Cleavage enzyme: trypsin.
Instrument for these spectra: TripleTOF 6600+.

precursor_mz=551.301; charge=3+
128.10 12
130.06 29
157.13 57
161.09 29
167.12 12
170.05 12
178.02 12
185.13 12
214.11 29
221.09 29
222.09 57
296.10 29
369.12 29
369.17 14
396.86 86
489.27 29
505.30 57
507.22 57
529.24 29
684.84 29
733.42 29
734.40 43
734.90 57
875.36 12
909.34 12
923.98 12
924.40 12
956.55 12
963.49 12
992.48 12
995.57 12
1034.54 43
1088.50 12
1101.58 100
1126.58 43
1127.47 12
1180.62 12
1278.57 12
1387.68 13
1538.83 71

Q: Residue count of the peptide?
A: Number of residues: 15.

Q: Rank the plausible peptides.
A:
* LAVNKYTEDITASVK (confidence 99%)

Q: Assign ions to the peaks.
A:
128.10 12 unknown
130.06 29 unknown
157.13 57 a2
161.09 29 unknown
167.12 12 b2-H2O
170.05 12 unknown
178.02 12 unknown
185.13 12 unknown
214.11 29 unknown
221.09 29 unknown
222.09 57 unknown
296.10 29 unknown
369.12 29 unknown
369.17 14 unknown
396.86 86 unknown
489.27 29 unknown
505.30 57 y5
507.22 57 unknown
529.24 29 unknown
684.84 29 y12 2+
733.42 29 y7
734.40 43 y13 2+
734.90 57 unknown
875.36 12 unknown
909.34 12 unknown
923.98 12 unknown
924.40 12 unknown
956.55 12 unknown
963.49 12 y9
992.48 12 unknown
995.57 12 unknown
1034.54 43 b9
1088.50 12 unknown
1101.58 100 unknown
1126.58 43 y10
1127.47 12 unknown
1180.62 12 unknown
1278.57 12 unknown
1387.68 13 unknown
1538.83 71 y14

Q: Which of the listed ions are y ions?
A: y5, y7, y9, y10, y12, y13 and y14.

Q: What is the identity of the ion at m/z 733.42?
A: mz=733.42; ion=y7; description=the last 7 residues (DITASVK), charge 1+